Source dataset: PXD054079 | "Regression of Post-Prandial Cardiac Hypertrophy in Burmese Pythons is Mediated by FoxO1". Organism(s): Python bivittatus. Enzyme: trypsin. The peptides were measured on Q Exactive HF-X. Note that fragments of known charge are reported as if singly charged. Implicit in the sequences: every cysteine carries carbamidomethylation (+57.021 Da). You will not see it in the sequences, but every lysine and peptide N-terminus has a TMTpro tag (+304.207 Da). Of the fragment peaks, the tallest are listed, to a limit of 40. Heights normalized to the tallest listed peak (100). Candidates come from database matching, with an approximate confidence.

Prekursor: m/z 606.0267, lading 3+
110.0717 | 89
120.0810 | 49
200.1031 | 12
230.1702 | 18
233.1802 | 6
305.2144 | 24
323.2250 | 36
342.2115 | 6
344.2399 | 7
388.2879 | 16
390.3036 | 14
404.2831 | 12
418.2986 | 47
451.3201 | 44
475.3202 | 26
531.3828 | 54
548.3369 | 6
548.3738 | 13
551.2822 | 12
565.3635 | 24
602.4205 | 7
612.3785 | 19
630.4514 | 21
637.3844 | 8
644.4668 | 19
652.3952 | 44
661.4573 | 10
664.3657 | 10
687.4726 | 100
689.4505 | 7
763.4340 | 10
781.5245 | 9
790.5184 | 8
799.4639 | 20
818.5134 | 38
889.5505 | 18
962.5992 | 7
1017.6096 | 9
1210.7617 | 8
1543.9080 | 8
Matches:
* ILVGMAQFSNK (prob. 0.99)
Modifications: only the fixed ones
Monoisotopic mass: 1815.0574 Da
Share of listed intensity explained: 60%
Protein: Collagen alpha-6(VI) chain (LOC103065903, A0A9F5IJ11)
Observed mass: 1815.058 Da
Peaks accounted for: 687.4726: b_4+ | 531.3828: b_2+ | 120.0810: F immonium | 418.2986: b_1+ | 451.3201: y_1+ | 652.3952: y_3+ | 818.5134: b_5+ | 565.3635: y_2+ | 305.2144: cleaved tag | 630.4514: b_3+ | 799.4639: y_4+ | 889.5505: b_6+ | 390.3036: a_1+ | 200.1031: internal AQ | 1017.6096: b_7+ | 790.5184: a_5+ | 548.3369: y_2-NH3+